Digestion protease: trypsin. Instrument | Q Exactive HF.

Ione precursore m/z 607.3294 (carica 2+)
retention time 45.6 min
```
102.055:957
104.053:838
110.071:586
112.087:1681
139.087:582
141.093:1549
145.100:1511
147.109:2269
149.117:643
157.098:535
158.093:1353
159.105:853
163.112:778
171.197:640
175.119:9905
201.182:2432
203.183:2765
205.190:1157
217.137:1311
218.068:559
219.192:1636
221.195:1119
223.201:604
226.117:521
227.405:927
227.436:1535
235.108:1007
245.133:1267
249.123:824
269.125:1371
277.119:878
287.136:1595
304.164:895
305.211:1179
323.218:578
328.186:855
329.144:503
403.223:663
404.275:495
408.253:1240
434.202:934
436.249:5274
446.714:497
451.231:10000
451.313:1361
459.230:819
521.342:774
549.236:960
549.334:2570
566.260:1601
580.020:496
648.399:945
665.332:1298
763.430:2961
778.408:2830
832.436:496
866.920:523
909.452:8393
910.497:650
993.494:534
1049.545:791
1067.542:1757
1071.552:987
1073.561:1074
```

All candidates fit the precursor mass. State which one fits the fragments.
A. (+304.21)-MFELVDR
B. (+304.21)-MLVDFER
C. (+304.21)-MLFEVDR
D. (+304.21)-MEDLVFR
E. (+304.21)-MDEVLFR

B fits best. Matches among the b and y ions: 3 for A, 11 for B, 5 for C, 3 for D and 3 for E.

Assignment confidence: very high
Fragment matches:
- immonium E, 102.06
- immonium M, 104.05
- immonium R-NH3, 112.09
- y1-NH3, 158.09
- y1, 175.12
- int(FE-CO), 249.12
- int(FE), 277.12
- y2-NH3, 287.14
- y2, 304.16
- whole tag, 305.21
- int(LVD), 328.19
- a1, 408.25
- y3-NH3, 434.20
- b1, 436.25
- y3, 451.23
- a2, 521.34
- y4-NH3, 549.24
- b2, 549.33
- y4, 566.26
- b3, 648.40
- y5, 665.33
- b4, 763.43
- y6, 778.41
- b5, 910.50